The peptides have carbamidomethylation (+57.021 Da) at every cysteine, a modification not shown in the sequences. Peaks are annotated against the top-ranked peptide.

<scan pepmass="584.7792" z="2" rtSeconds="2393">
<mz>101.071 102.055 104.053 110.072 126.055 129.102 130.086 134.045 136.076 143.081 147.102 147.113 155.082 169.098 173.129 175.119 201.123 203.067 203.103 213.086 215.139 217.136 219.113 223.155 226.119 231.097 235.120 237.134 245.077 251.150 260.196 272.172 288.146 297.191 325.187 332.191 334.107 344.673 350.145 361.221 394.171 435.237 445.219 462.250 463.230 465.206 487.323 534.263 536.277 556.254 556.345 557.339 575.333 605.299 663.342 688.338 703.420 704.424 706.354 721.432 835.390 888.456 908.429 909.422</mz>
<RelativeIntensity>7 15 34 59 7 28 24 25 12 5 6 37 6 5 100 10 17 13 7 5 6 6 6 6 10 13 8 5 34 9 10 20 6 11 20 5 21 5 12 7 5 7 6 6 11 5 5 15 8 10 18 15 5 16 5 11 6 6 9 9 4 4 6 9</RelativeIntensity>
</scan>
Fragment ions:
102.055 → imm E
110.072 → imm H
134.045 → y1
173.129 → a2
201.123 → b2
245.077 → y2-H2O
350.145 → int PDH
463.230 → int LPDH
534.263 → int PDHLA
663.342 → b6
888.456 → b9-H2O
Plausible peptides:
- SLPDHLAATED | outside chance, 35%
Measured neutral mass: 1167.544 Da

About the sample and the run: Material from Chlamydomonas reinhardtii was analysed. Conditions of this sample: strain: 21gr (CC-1690, mt+); genotype: wild type; material: cilia. Proteins were proteolysed with trypsin. The instrument in this experiment was Q Exactive HF; ions were fragmented by HCD.